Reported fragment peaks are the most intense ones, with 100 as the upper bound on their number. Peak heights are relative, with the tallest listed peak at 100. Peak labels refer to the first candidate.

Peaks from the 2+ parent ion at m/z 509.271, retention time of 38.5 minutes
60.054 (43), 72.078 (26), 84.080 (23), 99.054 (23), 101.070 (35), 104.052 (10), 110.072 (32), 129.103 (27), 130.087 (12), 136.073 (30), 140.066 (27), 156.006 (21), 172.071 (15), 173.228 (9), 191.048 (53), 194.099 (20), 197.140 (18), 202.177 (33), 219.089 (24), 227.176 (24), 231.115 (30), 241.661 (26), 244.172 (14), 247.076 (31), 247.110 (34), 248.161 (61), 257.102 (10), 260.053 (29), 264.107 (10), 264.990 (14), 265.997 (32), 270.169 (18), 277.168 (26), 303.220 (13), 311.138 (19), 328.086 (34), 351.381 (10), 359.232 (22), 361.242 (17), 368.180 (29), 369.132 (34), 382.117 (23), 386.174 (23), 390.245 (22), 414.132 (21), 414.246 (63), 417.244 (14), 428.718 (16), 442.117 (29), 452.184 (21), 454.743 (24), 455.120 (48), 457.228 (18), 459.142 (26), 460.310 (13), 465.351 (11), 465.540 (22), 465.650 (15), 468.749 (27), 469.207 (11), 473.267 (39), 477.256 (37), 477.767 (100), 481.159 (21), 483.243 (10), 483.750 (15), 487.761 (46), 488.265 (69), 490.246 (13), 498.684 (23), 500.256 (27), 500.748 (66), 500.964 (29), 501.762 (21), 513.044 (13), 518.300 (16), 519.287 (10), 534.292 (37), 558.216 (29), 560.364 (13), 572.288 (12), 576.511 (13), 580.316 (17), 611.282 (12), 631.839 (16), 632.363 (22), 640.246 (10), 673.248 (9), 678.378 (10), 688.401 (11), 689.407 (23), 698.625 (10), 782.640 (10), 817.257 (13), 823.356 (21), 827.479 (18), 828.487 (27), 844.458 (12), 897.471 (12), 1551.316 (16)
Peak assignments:
- y2 +TK, 248.16
- y3 +L, 361.24
- y4 +V, 460.31
- y7 +HMV, 827.48
- y7++, 414.25
- b1 +[Carbamyl]-M[Oxidation], 191.05
- b3 +HM, 459.14
- b4 +V, 558.22
- y1-H2O, 129.10
- y1-NH3, 130.09
- b2-CH4SO, 264.11
- precursor-H2O++, 500.26
- precursor-NH3++, 500.75
- imm(V), 72.08
- imm(K-NH3), 84.08
- imm(M), 104.05
- imm(H), 110.07
Top hit: [Carbamyl]-M[Oxidation]HMVVLTK [0.90]
Theoretical neutral mass: 1016.5147 Da
Intensity explained: 21%
Cleavages seen: 5 of 7
Protein: Electron transfer flavoprotein beta subunit (etfB2, I3R857)
Protein's organism: Haloferax mediterranei
Neutral mass: 1016.527 Da
Stretches of unproven order: H2-M3, T7-K8

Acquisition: Biological source: Haloferax mediterranei ATCC 33500. Experimental condition: strain: R-4 (ATCC 33500); material: membrane fraction (detergent micelles); genotype: wild type; treatment: anaerobic with 50 mM nitrate (denitrifying); time: 6 days anaerobic incubation; medium: 20% salt water with 0.5% yeast extract; extract: Triton X-100 solubilised membrane proteins; method: reversed-phase peptide LC, positive ESI QTOF, Auto MS/MS. Proteins were cut into peptides with trypsin. Frag. method: CID.